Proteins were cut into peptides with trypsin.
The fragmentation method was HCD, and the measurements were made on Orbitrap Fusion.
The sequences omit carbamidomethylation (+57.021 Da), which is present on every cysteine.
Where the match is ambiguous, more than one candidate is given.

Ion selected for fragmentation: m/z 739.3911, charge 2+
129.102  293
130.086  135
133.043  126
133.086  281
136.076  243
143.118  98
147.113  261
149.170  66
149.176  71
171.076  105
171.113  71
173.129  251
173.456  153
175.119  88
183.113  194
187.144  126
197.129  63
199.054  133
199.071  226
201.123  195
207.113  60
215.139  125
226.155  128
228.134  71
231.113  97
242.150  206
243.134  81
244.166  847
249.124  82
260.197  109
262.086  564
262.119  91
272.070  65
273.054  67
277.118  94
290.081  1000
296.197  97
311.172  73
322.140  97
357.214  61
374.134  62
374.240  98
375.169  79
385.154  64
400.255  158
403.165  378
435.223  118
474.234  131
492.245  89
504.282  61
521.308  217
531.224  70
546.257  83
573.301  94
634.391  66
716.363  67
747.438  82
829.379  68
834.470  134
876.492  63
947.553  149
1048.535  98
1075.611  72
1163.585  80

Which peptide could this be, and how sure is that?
{"CEIQLSYAIGVPK": "99%"}

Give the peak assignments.
129.102 y1-H2O | 130.086 y1-NH3 | 133.043 a1 | 136.076 imm. Y | 143.118 internal IG-CO | 147.113 y1 | 171.113 internal IG | 173.129 internal LS-CO | 183.113 internal LS-H2O | 197.129 internal VP | 201.123 internal LS | 215.139 internal EI-CO | 226.155 y2-H2O | 242.150 internal IQ | 243.134 internal EI | 244.166 y2 | 262.086 a2 | 272.070 b2-H2O | 290.081 b2 | 322.140 internal SYA | 375.169 a3 | 385.154 b3-H2O | 400.255 y4 | 403.165 b3 | 435.223 internal LSYA | 492.245 internal QLSY | 531.224 b4 | 747.438 y7 | 834.470 y8 | 947.553 y9 | 1075.611 y10